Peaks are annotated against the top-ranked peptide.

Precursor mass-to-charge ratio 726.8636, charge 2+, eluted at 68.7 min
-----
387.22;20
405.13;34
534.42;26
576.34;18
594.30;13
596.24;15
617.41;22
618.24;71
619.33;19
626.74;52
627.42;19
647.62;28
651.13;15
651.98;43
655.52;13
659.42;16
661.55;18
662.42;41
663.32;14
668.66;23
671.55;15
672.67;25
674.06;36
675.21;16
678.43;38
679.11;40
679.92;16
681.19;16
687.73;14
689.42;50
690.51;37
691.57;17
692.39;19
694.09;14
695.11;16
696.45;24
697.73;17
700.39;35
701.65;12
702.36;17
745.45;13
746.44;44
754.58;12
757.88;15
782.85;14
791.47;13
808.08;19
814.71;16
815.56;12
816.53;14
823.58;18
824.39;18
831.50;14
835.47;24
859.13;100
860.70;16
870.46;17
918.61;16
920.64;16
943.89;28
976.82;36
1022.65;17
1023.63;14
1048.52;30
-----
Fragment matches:
405.13 y3+
618.24 y5+
746.44 y6+
859.13 y7+
1022.65 y8+
626.74 y10++
594.30 b5+
835.47 b7+
1048.52 b9+
576.34 b5-H2O+ or y9++
619.33 y5+ isotope
1023.63 y8+ isotope
Potential peptides: {"SLTEYLQNVEQ[Deamidated]K": 0.95}
Elemental formula: C63H101N15O24; Monoisotopic mass: 1451.7144 Da; Error: -1.2 ppm; Share of listed intensity explained: 28%; Cleavages seen: 6 of 11; Neutral mass: 1451.713 Da; Stretches of unproven order: S1-L2, T3-E4, N8-V9, E10-K12

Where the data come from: The sample was sourced from Homo sapiens. Experimental condition: strain: 38HK (HPV38 E6/E7-transformed keratinocytes); material: nuclear protein extract; extract: tandem affinity purification (IgG then calmodulin). Digestion was done with trypsin. The mass spectrometer used was LTQ Orbitrap Elite, with CID as the fragmentation method. Expect fragment mass errors of up to 0.5 m/z.